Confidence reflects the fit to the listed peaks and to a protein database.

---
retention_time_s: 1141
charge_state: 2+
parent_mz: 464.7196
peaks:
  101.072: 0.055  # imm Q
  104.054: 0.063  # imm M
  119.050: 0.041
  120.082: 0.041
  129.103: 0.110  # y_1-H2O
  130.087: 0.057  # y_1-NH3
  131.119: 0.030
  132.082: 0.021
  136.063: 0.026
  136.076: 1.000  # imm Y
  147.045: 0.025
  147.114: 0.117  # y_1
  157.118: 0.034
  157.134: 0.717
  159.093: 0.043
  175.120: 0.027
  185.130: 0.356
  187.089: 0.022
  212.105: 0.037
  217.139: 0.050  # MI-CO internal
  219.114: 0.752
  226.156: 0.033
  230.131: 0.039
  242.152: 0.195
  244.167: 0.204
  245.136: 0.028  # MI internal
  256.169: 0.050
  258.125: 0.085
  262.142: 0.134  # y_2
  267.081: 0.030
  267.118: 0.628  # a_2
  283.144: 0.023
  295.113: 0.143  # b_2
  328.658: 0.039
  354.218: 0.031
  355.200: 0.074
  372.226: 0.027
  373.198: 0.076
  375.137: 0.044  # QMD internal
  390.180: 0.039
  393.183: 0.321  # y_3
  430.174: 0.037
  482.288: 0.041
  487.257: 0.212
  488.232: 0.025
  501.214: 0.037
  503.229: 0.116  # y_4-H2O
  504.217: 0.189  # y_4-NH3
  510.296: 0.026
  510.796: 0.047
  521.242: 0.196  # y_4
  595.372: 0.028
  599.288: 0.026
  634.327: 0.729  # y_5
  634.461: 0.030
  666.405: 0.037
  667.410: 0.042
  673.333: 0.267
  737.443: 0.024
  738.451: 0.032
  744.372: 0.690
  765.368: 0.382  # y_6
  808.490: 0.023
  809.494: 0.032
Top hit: YMIQMDK - 0.99
Modifications: none
Elemental formula: C40H65N9O12S2
Theoretical neutral mass: 927.4194 Da
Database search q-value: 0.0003
Order not shown by the fragments: none
Looks chimeric with: LAGEPNAAAIGHLR, charge 3, m/z 463.93; its peaks: y_1 at 175.120, b_2 at 185.130, b_3 at 242.152, y_4 at 482.288, y_5 at 595.372, y_6 at 666.405, y_7 at 737.443

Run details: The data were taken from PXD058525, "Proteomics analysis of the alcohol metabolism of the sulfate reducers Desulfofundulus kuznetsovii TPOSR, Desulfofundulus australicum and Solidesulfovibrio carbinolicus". Experimental condition: material: cells; genotype: wild type; treatment: electron donor: ethanol; dose: 20 mM; medium: sulfate basal medium with cobalt and vitamin B12; time: mid-exponential phase. The peptides come from proteins digested with trypsin. Instrument used: Orbitrap Exploris 480. Fragmentation used: HCD.